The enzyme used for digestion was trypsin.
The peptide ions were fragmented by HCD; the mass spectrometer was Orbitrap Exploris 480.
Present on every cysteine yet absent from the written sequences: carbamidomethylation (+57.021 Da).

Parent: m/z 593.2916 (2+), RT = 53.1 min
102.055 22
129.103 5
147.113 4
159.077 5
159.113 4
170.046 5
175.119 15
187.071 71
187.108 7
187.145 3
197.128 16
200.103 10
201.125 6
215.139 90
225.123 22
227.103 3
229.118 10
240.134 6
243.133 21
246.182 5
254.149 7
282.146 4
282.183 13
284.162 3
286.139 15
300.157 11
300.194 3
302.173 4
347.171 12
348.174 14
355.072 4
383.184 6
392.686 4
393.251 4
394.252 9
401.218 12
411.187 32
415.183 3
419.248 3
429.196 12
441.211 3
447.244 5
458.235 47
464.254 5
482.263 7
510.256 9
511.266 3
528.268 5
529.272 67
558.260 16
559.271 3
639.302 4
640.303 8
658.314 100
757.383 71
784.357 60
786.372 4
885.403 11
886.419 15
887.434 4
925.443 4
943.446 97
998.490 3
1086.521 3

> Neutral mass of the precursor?
Result 1184.569 Da; calc: (m/z − 1.00728) × 2.

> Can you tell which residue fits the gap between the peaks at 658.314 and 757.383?
Peak-to-peak difference 99.069; matches valine (V), residue mass 99.068.

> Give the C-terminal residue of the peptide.
Arginine, i.e. R.

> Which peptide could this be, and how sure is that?
ELGEVEAGPER
Certainty: confident, 99%
Other possibilities: none

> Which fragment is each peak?
102.06 = a1 | 159.08 = GE-CO internal | 175.12 = y1 | 187.07 = GE internal | 215.14 = a2 | 225.12 = b2-H2O | 227.10 = PE internal | 229.12 = EV internal | 243.13 = b2 | 282.15 = b3-H2O | 286.14 = GEV internal | 300.16 = b3 | 401.22 = y3 | 411.19 = b4-H2O | 415.18 = GEVE internal | 429.20 = b4 | 441.21 = y4-NH3 | 458.24 = y4 | 510.26 = b5-H2O | 511.27 = y5-H2O | 528.27 = b5 | 529.27 = y5 | 639.30 = b6-H2O | 640.30 = y6-H2O | 658.31 = y6 | 757.38 = y7 | 886.42 = y8 | 925.44 = y9-H2O | 943.45 = y9

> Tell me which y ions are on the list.
y1, y3, y4, y5, y6, y7, y8 and y9.

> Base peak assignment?
The ion observed at m/z 658.314 is y6. It represents the last 6 residues (EAGPER), charge 1+.

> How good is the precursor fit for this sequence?
The deviation from the calculated m/z of 593.2909 is +1.1 ppm.